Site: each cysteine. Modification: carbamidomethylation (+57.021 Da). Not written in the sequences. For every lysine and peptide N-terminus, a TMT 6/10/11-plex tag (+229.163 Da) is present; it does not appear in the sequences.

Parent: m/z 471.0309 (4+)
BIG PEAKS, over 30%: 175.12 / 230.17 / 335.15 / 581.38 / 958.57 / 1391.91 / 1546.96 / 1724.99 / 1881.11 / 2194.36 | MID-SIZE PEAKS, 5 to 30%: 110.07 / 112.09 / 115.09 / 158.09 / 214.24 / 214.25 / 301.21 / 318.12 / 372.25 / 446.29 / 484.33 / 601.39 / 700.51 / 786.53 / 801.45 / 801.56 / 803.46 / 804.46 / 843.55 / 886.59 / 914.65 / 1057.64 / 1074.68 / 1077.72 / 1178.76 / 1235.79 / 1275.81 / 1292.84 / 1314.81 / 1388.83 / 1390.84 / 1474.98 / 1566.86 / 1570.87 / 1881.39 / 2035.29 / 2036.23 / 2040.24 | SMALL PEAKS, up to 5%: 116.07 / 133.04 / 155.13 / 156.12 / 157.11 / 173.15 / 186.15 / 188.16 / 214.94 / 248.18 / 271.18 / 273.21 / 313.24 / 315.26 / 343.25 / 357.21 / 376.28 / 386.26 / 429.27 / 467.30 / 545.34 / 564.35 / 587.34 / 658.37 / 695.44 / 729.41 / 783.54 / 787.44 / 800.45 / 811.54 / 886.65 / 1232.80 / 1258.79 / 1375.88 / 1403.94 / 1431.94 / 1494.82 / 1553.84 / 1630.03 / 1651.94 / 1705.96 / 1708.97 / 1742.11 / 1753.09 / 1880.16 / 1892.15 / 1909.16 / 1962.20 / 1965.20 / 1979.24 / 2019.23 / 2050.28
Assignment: LKTLCKDCR
Confidence: 0.99
Other contenders: none
Modifications: only the fixed ones
Molecular formula: C72[13C]12H148N19[15N]3O21S2
Error: +0.0 ppm
Bonds covered: 8 of 8
From protein: Methyl-CpG-binding domain protein 1 (MBD1, Q9UIS9)
Precursor neutral mass: 1880.094 Da
Order taken from the database: none
Peak assignments: 112.09 R-NH3 immonium; 133.04 C(cam) immonium; 157.11 y1-H2O; 158.09 y1-NH3; 175.12 y1; 230.17 intact tag; 315.26 a1; 318.12 y2-NH3; 335.15 y2; 343.25 b1; 700.51 b2; 783.54 b3-H2O; 801.56 b3; 886.65 a4; 914.65 b4; 1057.64 b5-NH3; 1074.68 b5; 1403.94 a6; 1431.94 b6; 1546.96 b7; 1881.11 precursor

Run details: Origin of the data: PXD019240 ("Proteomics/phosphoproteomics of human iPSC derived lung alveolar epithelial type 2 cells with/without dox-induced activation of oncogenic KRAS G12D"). Species: Homo sapiens. Enzyme: trypsin. Spectra were acquired on Q Exactive HF-X. Where isotope peaks gave a fragment's charge, it was converted to its singly charged m/z.